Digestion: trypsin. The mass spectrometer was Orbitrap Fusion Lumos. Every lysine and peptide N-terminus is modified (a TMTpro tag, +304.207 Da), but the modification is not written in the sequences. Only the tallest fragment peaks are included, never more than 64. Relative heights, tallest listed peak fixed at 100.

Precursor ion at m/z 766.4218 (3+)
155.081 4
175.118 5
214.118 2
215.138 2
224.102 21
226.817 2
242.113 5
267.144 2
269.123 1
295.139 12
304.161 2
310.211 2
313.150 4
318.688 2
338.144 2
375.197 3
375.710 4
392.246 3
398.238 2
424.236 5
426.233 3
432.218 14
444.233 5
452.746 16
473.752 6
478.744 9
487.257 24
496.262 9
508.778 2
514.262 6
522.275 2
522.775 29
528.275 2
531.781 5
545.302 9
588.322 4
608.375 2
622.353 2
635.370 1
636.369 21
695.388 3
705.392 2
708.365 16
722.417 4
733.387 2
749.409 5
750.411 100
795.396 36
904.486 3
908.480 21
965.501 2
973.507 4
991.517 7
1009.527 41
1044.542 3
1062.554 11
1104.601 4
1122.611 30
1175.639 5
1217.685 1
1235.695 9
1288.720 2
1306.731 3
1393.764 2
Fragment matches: {"y(1) +R": 175.118, "y(2) +E": 304.161, "y(3) +A": 375.197, "y(4) +G": 432.218, "y(5) +L": 545.302, "y(6) +Y": 708.365, "y(7) +S": 795.396, "y(8) +L": 908.480, "y(9) +T": 1009.527, "y(10) +L": 1122.611, "y(11) +L": 1235.695, "y(12) +A": 1306.731, "y(13) +S": 1393.764, "b(1) +S": 392.246, "b(3) +ML": 636.369, "b(4) +N": 750.411, "b(6) +PG": 904.486, "b(7) +S": 991.517, "b(8) +A": 1062.554, "b(9) +L": 1175.639, "b(10) +L": 1288.720, "y(5)-NH3": 528.275, "y(9)-H2O++": 496.262, "y(10)-H2O": 1104.601, "y(11)-H2O": 1217.685, "b(4)-NH3": 733.387, "b(7)-H2O": 973.507, "b(8)-H2O": 1044.542, "a(3)": 608.375, "a(4)": 722.417, "int(PG)": 155.081, "int(LT)": 215.138, "int(PGS-H2O)": 224.102, "int(PGS)": 242.113, "int(NPG)": 269.123, "int(PGSA)": 313.150, "int(PGSAL)": 426.233}
Sequence: SMLNPGSALLTLSYLGAER (prob. 99%)
Modifications: only the fixed ones
Molecular formula: C95[13C]7H170N24[15N]2O31S
Monoisotopic mass: 2296.2422 Da
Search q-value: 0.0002
Order not fixed by the main ion series: M2-L3, P5-G6